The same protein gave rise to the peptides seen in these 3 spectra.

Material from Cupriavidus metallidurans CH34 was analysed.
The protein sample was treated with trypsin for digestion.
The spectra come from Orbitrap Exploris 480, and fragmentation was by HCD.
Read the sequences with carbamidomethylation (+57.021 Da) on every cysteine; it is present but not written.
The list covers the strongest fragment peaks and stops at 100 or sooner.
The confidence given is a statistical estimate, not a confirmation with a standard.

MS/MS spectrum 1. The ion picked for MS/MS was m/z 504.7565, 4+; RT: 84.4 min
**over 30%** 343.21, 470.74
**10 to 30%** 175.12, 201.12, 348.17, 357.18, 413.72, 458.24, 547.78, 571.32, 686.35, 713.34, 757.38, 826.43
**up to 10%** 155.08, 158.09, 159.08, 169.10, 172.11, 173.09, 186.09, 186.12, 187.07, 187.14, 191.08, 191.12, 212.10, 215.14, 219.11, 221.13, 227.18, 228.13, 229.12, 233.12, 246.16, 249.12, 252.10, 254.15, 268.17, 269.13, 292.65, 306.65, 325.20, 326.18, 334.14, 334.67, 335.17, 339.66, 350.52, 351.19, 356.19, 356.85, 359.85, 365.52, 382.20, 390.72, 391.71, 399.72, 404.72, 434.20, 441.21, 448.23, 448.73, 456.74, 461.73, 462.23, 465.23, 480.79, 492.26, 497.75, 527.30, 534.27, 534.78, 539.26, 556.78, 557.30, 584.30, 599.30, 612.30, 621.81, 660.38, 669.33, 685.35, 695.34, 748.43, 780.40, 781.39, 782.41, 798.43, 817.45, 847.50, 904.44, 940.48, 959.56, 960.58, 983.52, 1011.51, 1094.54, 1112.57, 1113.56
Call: RGHNFTLNATFADIDPAR
Assignment confidence: very high
Competing matches: -
Fragment matches:
- 155.08: int(AT-H2O)
- 158.09: y1-NH3
- 159.08: int(AD-CO)
- 169.10: int(PA)
- 172.11: y3++
- 173.09: int(AT)
- 175.12: y1
- 186.09: int(NA)
- 187.07: int(AD)
- 187.14: int(TL-CO)
- 191.12: int(FA-CO)
- 201.12: int(DI-CO)
- 215.14: int(TL)
- 219.11: int(FA)
- 221.13: int(FT-CO)
- 228.13: int(LN)
- 229.12: int(DI)
- 233.12: b4++
- 246.16: y2
- 249.12: int(FT)
- 306.65: b5++
- 325.20: y3-H2O
- 326.18: y3-NH3
- 334.14: int(FAD)
- 334.67: y6-H2O++
- 335.17: y6-NH3++
- 343.21: y3
- 348.17: b6-H2O++
- 351.19: b3
- 357.18: b6++
- 404.72: b7-H2O++
- 413.72: b7++
- 434.20: int(NATF)
- 441.21: y4-NH3
- 458.24: y4
- 461.73: b8-H2O++
- 462.23: b8-NH3++
- 465.23: b4
- 470.74: b8++
- 497.75: b9-NH3++
- 547.78: b10-H2O++
- 556.78: b10++
- 571.32: y5
- 612.30: b5
- 621.81: b11-NH3++
- 669.33: y6-NH3
- 685.35: a6
- 686.35: y6
- 695.34: b6-H2O
- 713.34: b6
- 757.38: y7
- 826.43: b7
- 940.48: b8
- 983.52: a9
- 1011.51: b9
- 1094.54: b10-H2O

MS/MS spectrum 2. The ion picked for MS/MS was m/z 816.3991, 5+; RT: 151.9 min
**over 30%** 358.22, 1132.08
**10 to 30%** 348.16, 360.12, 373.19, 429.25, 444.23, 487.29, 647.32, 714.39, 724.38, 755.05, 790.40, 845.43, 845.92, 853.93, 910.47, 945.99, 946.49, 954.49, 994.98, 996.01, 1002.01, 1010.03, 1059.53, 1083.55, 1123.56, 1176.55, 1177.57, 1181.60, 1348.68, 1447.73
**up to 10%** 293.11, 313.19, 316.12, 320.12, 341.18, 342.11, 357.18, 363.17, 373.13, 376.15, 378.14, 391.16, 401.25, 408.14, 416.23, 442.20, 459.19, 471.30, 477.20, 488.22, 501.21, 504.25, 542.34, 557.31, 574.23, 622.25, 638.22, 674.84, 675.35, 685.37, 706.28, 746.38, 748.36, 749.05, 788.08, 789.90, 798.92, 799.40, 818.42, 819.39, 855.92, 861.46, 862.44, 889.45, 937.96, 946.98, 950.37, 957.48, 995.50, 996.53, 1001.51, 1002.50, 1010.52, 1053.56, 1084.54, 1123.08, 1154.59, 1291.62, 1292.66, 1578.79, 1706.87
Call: ILMLAGDFAEDYETM[+15.9949]VPFQALQMVGHTVHAVCPDKK
Assignment confidence: very high
Competing matches: -
Fragment matches:
- 293.11: int(YE)
- 316.12: int(AED)
- 320.12: int(GDF)
- 341.18: int(PDK)
- 348.16: int(TM[+15.9949]V)
- 357.18: int(LAGD)
- 358.22: b3
- 360.12: int(ETM[+15.9949]-H2O)
- 373.19: int(PFQ)
- 378.14: int(ETM[+15.9949])
- 391.16: int(AGDF)
- 408.14: int(EDY)
- 429.25: int(LMLA)
- 444.23: int(PFQA)
- 471.30: b4
- 477.20: int(ETM[+15.9949]V)
- 487.29: y4
- 501.21: int(CPDK)
- 542.34: b5
- 647.32: y5
- 674.84: y12++
- 685.37: int(PFQALQ)
- 714.39: b7
- 724.38: y13++
- 746.38: y6
- 755.05: y20+++
- 788.08: y21+++
- 789.90: y14++
- 790.40: y14++ M+1
- 799.40: y7-H2O
- 845.43: y15-NH3++
- 853.93: y15++
- 861.46: b8
- 910.47: y16++
- 945.99: y17++
- 946.49: y17++ M+1
- 954.49: y8
- 1001.51: y18-NH3++
- 1002.01: y18-NH3++ M+1
- 1010.03: y18++
- 1053.56: y9
- 1083.55: y19++
- 1123.08: y20-H2O++
- 1123.56: y20-NH3++
- 1132.08: y20++
- 1154.59: y10
- 1176.55: b11
- 1181.60: y21++
- 1348.68: y12
- 1447.73: y13
- 1578.79: y14
- 1706.87: y15

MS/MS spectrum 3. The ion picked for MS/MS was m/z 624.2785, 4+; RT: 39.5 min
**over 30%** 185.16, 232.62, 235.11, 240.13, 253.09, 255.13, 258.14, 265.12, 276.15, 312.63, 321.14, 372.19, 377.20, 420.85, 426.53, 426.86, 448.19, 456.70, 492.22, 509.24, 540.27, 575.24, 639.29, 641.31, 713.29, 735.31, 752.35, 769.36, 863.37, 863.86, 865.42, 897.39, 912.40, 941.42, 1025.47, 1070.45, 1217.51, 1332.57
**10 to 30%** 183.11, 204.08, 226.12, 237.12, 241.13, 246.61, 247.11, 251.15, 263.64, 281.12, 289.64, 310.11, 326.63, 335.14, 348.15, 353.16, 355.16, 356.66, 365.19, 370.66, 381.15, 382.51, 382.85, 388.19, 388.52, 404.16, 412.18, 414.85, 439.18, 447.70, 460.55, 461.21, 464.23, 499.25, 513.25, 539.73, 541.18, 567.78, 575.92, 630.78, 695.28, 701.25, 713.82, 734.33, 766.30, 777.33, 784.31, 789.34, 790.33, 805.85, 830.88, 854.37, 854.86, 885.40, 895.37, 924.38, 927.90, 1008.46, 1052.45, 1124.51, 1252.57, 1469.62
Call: KAGDHCATAIHDFEGDQTYTEK
Assignment confidence: very high
Competing matches: -
Fragment matches:
- 183.11: b2-NH3
- 237.12: int(TY-CO)
- 240.13: b3-NH3
- 246.61: b5-NH3++
- 247.11: int(TY-H2O)
- 251.15: int(IH)
- 253.09: int(DH)
- 255.13: b5++
- 258.14: y2-H2O
- 265.12: int(TY)
- 276.15: y2
- 281.12: b8+++
- 310.11: int(GDH)
- 326.63: b6-NH3++
- 335.14: b6++
- 355.16: b4-NH3
- 370.66: b7++
- 372.19: b4
- 377.20: y3
- 381.15: int(AGDH)
- 388.19: b11+++
- 388.52: b11+++ M+1
- 412.18: b8-H2O++
- 426.53: b12+++
- 426.86: b12+++ M+1
- 447.70: b9-H2O++
- 448.19: b9-NH3++
- 456.70: b9++
- 492.22: b5-NH3
- 509.24: b5
- 513.25: b10++
- 540.27: y4
- 575.92: b16+++
- 630.78: b12-NH3++
- 639.29: b12++
- 641.31: y5
- 735.31: y12++
- 752.35: y6-NH3
- 777.33: b14++
- 789.34: y21+++
- 805.85: b15++
- 854.37: b16-H2O++
- 854.86: b16-NH3++
- 863.37: b16++
- 895.37: b9-NH3
- 912.40: b9
- 924.38: y8-NH3
- 941.42: y8
- 1008.46: b10-NH3
- 1025.47: b10
- 1052.45: y9-H2O
- 1070.45: y9
- 1217.51: y10
- 1332.57: y11
- 1469.62: y12

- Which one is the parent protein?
  Intracellular protease/amidase/DJ-1/PfpI family (Rmet_0310, Q1LRN0).

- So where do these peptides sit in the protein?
  ILMLAGDFAEDYETMVPFQALQMVGHTVHAVCPDKK (22-57), KAGDHCATAIHDFEGDQTYTEK (57-78), RGHNFTLNATFADIDPAR (79-96).

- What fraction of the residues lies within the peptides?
  36% coverage, from 75 of 209 residues.